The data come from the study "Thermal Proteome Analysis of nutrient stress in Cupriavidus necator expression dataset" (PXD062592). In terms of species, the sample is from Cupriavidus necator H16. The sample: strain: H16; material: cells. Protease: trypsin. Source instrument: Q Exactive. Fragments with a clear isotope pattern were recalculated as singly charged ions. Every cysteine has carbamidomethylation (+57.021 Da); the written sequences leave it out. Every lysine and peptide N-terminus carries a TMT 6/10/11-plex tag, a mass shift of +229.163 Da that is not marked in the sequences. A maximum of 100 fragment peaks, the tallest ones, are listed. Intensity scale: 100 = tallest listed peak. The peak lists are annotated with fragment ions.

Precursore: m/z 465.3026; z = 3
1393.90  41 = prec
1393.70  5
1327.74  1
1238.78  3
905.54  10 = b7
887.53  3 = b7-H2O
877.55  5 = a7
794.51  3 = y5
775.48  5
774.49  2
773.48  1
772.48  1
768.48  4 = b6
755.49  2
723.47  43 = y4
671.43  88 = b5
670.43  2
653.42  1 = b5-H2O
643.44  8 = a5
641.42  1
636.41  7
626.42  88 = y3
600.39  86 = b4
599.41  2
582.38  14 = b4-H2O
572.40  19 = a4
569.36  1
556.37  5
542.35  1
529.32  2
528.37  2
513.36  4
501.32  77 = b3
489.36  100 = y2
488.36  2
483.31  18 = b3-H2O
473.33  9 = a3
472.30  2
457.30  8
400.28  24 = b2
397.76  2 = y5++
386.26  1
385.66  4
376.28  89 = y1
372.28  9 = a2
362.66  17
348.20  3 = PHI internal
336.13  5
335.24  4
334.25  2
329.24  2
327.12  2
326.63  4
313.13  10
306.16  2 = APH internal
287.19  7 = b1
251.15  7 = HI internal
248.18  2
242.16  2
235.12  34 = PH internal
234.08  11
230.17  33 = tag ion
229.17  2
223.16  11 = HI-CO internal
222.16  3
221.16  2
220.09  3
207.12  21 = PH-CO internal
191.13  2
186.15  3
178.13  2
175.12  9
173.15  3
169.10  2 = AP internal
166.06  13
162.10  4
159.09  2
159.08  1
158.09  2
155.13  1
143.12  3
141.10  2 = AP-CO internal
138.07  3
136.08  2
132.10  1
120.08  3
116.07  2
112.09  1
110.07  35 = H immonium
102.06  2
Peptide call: GLTVAPHIK (confident, 99%)
PTMs: only the fixed ones | Chemical formula: C59[13C]8H114N14[15N]2O15 | Mass error: +0.1 ppm | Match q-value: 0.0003 | Protein match: Aconitate hydratase (acnA, Q0K8F1) | Protein's organism: Cupriavidus necator | Observed mass: 1392.886 Da | Termini: one end was not made by the enzyme | Stretches of unproven order: none